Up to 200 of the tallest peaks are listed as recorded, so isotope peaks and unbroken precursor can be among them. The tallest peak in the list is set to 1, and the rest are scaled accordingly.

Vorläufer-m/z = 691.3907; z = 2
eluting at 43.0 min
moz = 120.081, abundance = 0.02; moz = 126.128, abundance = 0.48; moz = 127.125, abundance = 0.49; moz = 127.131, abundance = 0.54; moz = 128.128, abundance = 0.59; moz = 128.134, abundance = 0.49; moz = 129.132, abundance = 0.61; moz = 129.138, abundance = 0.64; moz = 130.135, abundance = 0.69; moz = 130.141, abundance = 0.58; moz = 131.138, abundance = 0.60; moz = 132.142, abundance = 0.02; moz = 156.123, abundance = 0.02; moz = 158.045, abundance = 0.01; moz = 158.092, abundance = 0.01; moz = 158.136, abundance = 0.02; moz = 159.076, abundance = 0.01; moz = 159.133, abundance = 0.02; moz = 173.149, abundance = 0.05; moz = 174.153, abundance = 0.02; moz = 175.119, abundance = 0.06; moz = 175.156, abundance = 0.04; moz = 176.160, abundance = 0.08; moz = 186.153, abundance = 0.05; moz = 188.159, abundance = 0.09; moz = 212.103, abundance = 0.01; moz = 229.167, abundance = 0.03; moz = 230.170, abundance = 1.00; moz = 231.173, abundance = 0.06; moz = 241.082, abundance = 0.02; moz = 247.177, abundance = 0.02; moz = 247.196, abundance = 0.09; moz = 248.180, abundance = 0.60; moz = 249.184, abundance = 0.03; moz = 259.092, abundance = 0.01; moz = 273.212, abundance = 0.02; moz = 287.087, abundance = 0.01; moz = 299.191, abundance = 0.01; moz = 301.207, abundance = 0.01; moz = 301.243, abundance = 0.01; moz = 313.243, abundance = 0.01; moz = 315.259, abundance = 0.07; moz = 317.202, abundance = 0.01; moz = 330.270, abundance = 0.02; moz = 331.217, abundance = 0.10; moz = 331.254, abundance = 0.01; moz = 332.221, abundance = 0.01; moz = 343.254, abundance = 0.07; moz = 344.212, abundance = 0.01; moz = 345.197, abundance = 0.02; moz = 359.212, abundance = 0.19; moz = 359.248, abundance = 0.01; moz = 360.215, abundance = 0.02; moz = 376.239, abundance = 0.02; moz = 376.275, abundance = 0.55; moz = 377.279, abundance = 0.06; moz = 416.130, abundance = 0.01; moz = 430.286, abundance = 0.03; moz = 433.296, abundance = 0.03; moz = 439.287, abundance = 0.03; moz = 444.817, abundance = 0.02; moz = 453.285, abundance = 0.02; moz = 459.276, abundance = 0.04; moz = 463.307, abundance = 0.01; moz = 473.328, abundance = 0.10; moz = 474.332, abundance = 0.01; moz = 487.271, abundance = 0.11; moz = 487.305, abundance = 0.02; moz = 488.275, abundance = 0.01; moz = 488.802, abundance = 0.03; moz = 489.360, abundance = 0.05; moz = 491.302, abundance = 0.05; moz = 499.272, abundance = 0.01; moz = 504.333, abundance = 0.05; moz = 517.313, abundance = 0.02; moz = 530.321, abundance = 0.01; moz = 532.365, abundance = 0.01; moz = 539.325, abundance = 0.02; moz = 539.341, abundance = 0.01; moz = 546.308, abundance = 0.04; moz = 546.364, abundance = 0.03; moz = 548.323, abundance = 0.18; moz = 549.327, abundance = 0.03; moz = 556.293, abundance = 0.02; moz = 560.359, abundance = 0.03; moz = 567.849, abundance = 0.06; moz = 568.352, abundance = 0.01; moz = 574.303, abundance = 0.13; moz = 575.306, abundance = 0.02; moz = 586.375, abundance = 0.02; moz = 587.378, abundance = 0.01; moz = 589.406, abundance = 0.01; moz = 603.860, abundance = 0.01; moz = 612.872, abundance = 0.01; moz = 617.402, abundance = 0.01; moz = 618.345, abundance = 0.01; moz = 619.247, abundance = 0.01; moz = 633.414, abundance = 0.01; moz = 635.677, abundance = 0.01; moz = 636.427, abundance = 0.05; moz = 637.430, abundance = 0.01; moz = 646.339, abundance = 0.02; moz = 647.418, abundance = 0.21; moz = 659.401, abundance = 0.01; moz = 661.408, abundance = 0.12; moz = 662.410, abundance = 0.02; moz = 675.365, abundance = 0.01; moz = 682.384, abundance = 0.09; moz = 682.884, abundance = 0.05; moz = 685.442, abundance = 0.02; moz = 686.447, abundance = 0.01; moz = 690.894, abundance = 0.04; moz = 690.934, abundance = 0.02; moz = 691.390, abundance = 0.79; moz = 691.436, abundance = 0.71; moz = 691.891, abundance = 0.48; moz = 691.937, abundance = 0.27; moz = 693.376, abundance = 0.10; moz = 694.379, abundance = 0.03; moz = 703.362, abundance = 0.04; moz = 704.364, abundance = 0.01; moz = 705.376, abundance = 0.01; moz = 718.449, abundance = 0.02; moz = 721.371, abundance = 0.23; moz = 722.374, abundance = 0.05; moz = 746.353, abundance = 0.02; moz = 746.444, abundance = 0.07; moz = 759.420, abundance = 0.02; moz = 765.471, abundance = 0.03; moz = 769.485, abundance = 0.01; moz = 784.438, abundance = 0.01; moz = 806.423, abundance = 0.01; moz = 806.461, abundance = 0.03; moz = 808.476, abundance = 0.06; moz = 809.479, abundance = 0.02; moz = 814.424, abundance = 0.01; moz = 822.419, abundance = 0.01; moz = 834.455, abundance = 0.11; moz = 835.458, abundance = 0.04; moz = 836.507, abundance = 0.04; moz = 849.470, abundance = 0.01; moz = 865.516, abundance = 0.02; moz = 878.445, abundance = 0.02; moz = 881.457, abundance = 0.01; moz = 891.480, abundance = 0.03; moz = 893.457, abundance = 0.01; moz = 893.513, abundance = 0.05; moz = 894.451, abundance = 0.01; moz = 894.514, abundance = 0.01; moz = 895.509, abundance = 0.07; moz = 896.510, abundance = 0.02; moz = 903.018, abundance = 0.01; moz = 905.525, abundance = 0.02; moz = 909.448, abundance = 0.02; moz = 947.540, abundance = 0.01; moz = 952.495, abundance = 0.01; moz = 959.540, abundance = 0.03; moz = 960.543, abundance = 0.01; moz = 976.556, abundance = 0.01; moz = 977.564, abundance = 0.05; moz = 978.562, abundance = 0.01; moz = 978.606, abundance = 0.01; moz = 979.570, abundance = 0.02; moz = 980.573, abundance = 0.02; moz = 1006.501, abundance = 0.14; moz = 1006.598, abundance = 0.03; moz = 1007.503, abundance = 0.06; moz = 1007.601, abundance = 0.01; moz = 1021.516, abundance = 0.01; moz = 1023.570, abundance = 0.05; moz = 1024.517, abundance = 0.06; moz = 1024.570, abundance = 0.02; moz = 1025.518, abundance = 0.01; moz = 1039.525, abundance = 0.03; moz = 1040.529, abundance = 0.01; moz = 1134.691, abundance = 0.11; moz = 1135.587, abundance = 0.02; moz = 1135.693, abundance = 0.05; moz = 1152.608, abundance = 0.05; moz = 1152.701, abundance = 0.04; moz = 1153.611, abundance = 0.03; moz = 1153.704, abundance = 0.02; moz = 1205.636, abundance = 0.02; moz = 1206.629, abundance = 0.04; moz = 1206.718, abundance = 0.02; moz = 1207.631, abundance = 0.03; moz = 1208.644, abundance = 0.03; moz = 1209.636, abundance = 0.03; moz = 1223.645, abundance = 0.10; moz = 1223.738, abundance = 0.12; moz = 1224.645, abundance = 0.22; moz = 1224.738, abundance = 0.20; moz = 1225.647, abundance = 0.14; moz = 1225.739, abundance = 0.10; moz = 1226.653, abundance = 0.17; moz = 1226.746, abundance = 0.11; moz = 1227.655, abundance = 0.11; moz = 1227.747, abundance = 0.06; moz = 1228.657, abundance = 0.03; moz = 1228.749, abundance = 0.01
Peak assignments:
- imm(F), 120.081
- reporter ion, 126.128
- reporter ion, 127.125
- reporter ion, 127.131
- reporter ion, 128.128
- reporter ion, 128.134
- reporter ion, 129.132
- reporter ion, 129.138
- reporter ion, 130.135
- reporter ion, 130.141
- reporter ion, 131.138
- reporter ion iso1, 132.142
- whole tag, 230.170
- whole tag iso1, 231.173
- a1, 331.217
- a1 iso1, 332.221
- b1, 359.212
- y1-NH3, 359.248
- b1 iso1, 360.215
- y1, 376.275
- y1 iso1, 377.279
- a2, 459.276
- b2, 487.271
- b2 iso1, 488.275
- y2, 491.302
- a3, 546.308
- y3, 548.323
- y3 iso1, 549.327
- b3-H2O, 556.293
- b3, 574.303
- b3 iso1, 575.306
- y4, 661.408
- y4 iso1, 662.410
- parent-H2O 2+, 682.384
- parent-H2O 2+ iso1, 682.884
- parent 2+, 691.390
- parent 2+ iso1, 691.891
- a4, 693.376
- a4 iso1, 694.379
- b4-H2O, 703.362
- b4-H2O iso1, 704.364
- b4, 721.371
- b4 iso1, 722.374
- a5, 806.461
- y5, 808.476
- y5 iso1, 809.479
- b5, 834.455
- b5 iso1, 835.458
- b6, 891.480
- y6, 895.509
- y6 iso1, 896.510
- b7, 1006.501
- b7 iso1, 1007.503
- y7, 1023.570
- y7 iso1, 1024.570
Peptide matches:
1. [TMT6plex]-EQSFIGDK[TMT6plex] (very strong)
Precursor mass error: +1.0 ppm | Bonds covered: 7 of 7 | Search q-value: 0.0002 | Protein match: IP21282p (CG14398, Q59DY1) | Organism: Drosophila melanogaster | Stretches of unproven order: none

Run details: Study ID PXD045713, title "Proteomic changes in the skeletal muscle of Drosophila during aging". Organism(s): Drosophila melanogaster. Protease used: trypsin. Mass spectrometer: Orbitrap Fusion. Fragmentation method: HCD.